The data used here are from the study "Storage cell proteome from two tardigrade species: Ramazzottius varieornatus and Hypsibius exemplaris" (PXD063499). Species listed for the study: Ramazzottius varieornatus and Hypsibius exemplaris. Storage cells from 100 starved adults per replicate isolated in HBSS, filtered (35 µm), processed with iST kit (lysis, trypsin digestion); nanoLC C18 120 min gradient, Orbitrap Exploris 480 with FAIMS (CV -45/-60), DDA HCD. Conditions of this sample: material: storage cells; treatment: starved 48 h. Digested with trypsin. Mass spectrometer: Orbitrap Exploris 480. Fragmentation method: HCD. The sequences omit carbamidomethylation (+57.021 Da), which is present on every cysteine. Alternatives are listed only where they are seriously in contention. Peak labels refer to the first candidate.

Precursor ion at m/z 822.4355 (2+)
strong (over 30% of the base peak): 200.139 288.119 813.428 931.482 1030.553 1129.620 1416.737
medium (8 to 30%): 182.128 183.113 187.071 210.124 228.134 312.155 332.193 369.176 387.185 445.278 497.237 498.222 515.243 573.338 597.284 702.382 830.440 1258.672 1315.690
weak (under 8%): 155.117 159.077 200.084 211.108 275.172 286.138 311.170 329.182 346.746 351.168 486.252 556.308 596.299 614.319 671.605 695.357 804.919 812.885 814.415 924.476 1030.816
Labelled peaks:
275.172 y3
332.193 y4
445.278 y5
573.338 y6
702.382 y7
830.440 y8
931.482 y9
1030.553 y10
1129.620 y11
1258.672 y12
1315.690 y13
1416.737 y14
228.134 b2
329.182 b3
515.243 b5
614.319 b6
556.308 y6-NH3
210.124 b2-H2O
211.108 b2-NH3
311.170 b3-H2O
312.155 b3-NH3
369.176 b4-NH3
497.237 b5-H2O
498.222 b5-NH3
596.299 b6-H2O
597.284 b6-NH3
924.476 b9-H2O
200.139 a2
813.428 precursor-H2O++
159.077 internal-TG
187.071 internal-GE
286.138 internal-GEV
288.119 internal-TGE
Proposed sequence: QVTGEVVTQEQLGGAK (very high)
Modified residues: none; Theoretical neutral mass: 1642.8526 Da; Backbone bonds with an ion: 12 of 15; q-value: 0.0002; From protein: Propionyl-CoA carboxylase beta chain, mitochondrial (RvY_14905-1, A0A1D1VXV0); Protein positions: 244-259; Protein's organism: Ramazzottius varieornatus; Observed mass: 1642.856 Da